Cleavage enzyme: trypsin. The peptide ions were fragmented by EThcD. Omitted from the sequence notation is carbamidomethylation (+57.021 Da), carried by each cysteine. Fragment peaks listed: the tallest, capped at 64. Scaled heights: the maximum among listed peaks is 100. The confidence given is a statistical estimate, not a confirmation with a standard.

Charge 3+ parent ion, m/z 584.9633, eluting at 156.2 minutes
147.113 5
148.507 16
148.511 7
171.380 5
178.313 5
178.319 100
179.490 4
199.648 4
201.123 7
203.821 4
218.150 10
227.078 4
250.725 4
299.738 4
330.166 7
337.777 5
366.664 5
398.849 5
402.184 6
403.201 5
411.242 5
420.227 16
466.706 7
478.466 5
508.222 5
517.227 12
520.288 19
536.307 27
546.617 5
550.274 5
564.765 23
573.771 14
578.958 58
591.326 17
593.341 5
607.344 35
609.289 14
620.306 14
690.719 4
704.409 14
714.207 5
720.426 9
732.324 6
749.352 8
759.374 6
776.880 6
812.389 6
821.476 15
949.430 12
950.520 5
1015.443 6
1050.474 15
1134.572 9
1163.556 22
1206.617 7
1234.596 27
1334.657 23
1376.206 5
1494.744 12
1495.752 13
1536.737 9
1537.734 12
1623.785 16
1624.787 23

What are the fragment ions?
y1+ 147.113
y4+ 536.307
y5+ 607.344
y6+ 720.426
y7+ 821.476
y7++ 411.242
y8+ 950.520
y14++ 776.880
z4+ 520.288
z5+ 591.326
z6+ 704.409
z10+ 1134.572
z12+ 1334.657
z14+ 1536.737
z15++ 812.389
b2+ 201.123
b4+ 403.201
b7+ 732.324
c2+ 218.150
c4+ 420.227
c6+ 620.306
c7+ 749.352
c9+ 949.430
c10+ 1050.474
c11+ 1163.556
c12+ 1234.596
c14+ 1494.744
c15+ 1623.785
z11+H+ 1206.617
z14+H+ 1537.734
b10-H2O+ 1015.443
parent-H2O+++ 578.958
c14+ iso1 1495.752
c15+ iso1 1624.787

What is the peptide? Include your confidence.
ISMAEAEAETIAFLEK - secure

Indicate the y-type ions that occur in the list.
y1, y4, y5, y6, y7, y8 and y14.

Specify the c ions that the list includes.
c2, c4, c6, c7, c9, c10, c11, c12, c14 and c15.

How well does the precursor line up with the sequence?
Theoretical m/z 584.9623; mass error +1.7 ppm.